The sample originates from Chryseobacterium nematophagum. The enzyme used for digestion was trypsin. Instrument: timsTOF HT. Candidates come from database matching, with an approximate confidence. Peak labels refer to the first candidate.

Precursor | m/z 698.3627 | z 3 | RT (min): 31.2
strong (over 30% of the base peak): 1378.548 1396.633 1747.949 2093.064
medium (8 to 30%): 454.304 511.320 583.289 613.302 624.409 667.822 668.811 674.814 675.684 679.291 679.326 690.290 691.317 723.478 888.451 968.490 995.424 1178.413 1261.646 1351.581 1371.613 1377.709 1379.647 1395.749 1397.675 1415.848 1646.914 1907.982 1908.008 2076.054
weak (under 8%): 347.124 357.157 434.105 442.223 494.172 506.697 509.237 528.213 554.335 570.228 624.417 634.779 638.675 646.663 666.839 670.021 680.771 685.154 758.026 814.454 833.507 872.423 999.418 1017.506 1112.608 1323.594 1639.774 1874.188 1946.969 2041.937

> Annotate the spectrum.
454.304: y4
511.320: y5 +G
624.409: y6 +I
723.478: y7 +V
1415.848: y13
1646.914: y15 +AC[Carbamidomethyl]
1747.949: y16 +T
1907.982: y17 +C[Carbamidomethyl]
999.418: b9
1639.774: b15
1946.969: b18 +PPL
2093.064: prec

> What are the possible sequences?
- ANC[Carbamidomethyl]TAC[Carbamidomethyl]HALDKQVIGPPLK, confident, 99%

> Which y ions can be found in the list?
y4, y5, y6, y7, y13, y15, y16 and y17.

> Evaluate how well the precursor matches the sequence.
Error +5.0 ppm vs. calculated m/z 698.3592.